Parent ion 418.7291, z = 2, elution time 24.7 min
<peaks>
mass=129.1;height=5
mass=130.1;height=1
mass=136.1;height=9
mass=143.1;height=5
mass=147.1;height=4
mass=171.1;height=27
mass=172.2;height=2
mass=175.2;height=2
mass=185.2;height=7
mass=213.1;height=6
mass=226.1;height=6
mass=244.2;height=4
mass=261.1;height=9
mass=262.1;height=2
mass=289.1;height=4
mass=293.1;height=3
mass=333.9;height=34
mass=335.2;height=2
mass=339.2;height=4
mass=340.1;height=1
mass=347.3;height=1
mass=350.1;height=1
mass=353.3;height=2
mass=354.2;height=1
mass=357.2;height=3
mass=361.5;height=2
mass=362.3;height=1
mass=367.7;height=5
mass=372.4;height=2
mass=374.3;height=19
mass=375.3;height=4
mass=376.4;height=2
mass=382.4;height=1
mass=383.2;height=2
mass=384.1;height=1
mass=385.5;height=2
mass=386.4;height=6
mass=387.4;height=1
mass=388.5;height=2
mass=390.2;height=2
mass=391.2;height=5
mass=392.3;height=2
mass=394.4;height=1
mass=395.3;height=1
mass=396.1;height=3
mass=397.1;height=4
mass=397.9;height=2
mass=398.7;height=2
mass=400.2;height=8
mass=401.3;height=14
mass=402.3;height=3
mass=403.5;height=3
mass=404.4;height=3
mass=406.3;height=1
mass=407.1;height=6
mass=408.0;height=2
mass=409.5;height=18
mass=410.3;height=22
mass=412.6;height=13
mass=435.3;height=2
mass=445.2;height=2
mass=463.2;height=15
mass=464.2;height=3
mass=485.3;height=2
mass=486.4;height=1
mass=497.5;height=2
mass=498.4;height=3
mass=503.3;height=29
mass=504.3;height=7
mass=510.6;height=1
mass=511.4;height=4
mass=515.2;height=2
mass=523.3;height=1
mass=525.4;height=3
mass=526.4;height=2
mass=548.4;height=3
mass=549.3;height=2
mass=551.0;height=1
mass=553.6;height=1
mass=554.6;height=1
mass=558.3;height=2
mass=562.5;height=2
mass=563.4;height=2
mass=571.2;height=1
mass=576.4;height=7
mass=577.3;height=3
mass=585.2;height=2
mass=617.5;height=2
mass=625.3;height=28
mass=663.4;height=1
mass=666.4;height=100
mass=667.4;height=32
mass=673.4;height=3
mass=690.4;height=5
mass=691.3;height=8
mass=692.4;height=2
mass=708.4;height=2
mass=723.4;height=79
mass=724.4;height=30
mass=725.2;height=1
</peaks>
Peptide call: LGYEINK, 99%
Modifications: none; Explained intensity: 64%; Bonds covered: 6 of 6; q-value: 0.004; Precursor neutral mass: 835.444 Da; Cleavage: one end was not made by the enzyme
Interpreted peaks: y1+ at 147.1 | y2+ at 261.1 | y3+ at 374.3 | y4+ at 503.3 | y5+ at 666.4 | y5++ at 333.9 | y6+ at 723.4 | b2+ at 171.1 | b4+ at 463.2 | b5+ at 576.4 | b6+ at 690.4 | y1-H2O+ at 129.1 | y2-NH3+ at 244.2 | y3-NH3+ at 357.2 | y4-H2O+ at 485.3 | b5-H2O+ at 558.3 | b6-NH3+ at 673.4 | a2+ at 143.1 | a4+ at 435.3 | precursor-H2O++ at 409.5 | imm. Y at 136.1 | y3+ isotope at 375.3 | b4+ isotope at 464.2 | y4+ isotope at 504.3 | b5+ isotope at 577.3 | y5+ isotope at 667.4 | y6+ isotope at 724.4

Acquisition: Recorded for this sample: run type: standard; material: synthetic tryptic peptide pool. Spectra were recorded on Orbitrap Fusion ETD using CID fragmentation. MS2 resolution: low (0.5 m/z tolerance). Material: synthetic peptides.